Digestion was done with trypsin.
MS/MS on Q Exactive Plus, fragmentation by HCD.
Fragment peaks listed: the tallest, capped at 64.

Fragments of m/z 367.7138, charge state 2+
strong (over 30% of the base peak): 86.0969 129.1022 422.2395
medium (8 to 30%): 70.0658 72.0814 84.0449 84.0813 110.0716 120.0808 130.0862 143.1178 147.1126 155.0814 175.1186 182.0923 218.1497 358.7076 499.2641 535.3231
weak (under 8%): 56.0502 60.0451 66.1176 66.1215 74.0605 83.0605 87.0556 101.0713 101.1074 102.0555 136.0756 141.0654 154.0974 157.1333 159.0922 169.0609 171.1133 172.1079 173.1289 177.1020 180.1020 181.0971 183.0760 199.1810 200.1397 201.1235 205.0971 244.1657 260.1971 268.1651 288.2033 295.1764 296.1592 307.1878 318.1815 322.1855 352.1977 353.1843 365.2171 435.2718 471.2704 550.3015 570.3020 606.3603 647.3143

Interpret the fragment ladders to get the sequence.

The precursor at m/z 367.7138, charge 2+, has a neutral mass of 733.413 Da.

For the y series, read from the C-terminus and start from water plus a proton (19.018):
y1 147.1126: +128.0948 = K
y2 218.1497: +71.0371 = A
y3 365.2171: +147.0674 = F
y4 422.2395: +57.0224 = G
y5 535.3231: +113.0836 = L/I
y6 606.3603: +71.0372 = A
Subtracting the last y ion from MH+: 128.06 = Q

It matches QALGFAK, which is 733.412 Da by calculation. The masses do not tell L from I, so that choice is not read from the ladders.

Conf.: 99%
Peak identities: {"147.11": "y1 +K", "218.15": "y2 +A", "365.22": "y3 +F", "422.24": "y4 +G", "535.32": "y5 +L", "268.17": "y5++", "606.36": "y6 +A", "129.10": "y1-H2O", "130.09": "y1-NH3", "200.14": "y2-H2O", "201.12": "y2-NH3", "182.09": "b2-H2O", "183.08": "b2-NH3", "295.18": "b3-H2O", "296.16": "b3-NH3", "352.20": "b4-H2O", "353.18": "b4-NH3", "499.26": "b5-H2O", "570.30": "b6-H2O", "101.07": "a1", "172.11": "a2", "358.71": "precursor-H2O++", "143.12": "int. LG-CO", "171.11": "int. LG", "177.10": "int. GF-CO", "205.10": "int. GF", "318.18": "int. LGF", "84.04": "Q-NH3 immonium", "84.08": "K-NH3 immonium", "86.10": "L/I immonium", "101.11": "K immonium", "120.08": "F immonium"}